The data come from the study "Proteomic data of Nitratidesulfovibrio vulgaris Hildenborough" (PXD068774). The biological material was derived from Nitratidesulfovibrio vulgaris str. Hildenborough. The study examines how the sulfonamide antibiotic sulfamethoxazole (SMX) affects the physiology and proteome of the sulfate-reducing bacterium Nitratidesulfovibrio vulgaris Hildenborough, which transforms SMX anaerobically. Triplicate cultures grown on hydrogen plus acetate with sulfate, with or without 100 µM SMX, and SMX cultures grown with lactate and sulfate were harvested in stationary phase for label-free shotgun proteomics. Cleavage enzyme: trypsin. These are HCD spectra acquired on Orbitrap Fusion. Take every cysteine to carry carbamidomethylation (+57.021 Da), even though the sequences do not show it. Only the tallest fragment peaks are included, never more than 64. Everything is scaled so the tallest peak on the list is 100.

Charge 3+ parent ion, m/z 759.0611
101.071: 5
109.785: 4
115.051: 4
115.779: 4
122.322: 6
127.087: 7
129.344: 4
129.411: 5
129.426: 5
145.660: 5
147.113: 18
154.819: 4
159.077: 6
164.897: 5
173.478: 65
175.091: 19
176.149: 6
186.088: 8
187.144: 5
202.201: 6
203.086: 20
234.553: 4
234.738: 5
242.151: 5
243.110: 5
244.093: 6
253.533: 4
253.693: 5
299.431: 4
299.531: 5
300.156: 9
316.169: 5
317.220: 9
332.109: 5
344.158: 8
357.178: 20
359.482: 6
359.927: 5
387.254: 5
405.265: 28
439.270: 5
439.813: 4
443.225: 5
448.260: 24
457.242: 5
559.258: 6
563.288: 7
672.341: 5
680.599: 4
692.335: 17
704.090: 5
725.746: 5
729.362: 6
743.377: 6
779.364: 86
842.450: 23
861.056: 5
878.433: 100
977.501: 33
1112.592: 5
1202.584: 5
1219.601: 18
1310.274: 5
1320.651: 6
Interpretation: AMLQDIAVLTGGQVVSEDMGIK
Match probability: 99%
PTMs: none
Molecular formula: C97H167N25O33S2
Calculated mass: 2274.1600 Da
Error: +0.7 ppm
Matched intensity: 66%
Bonds covered: 16 of 21
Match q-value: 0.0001
Neutral mass: 2274.161 Da
Order not fixed by the main ion series: A1-M2, Q4-D5, G11-Q13, G20-I21
Peak labels:
y8: 878.433
y7: 779.364
y9: 977.501
y4: 448.260
b8: 842.450
LQD internal: 357.178
b2: 203.086
a2: 175.091
y12: 1219.601
y1: 147.113
y6: 692.335
DIA internal: 300.156
y3: 317.220
GQ internal: 186.088
TGGQ internal: 344.158
y5: 563.288
y13: 1320.651
b5: 559.258
QD internal: 244.093
TG internal: 159.077
b7: 743.377
SED internal: 332.109
Q immonium: 101.071
GGQ internal: 243.110
LQ internal: 242.151
b3: 316.169
b6: 672.341
y12-NH3: 1202.584
GG internal: 115.051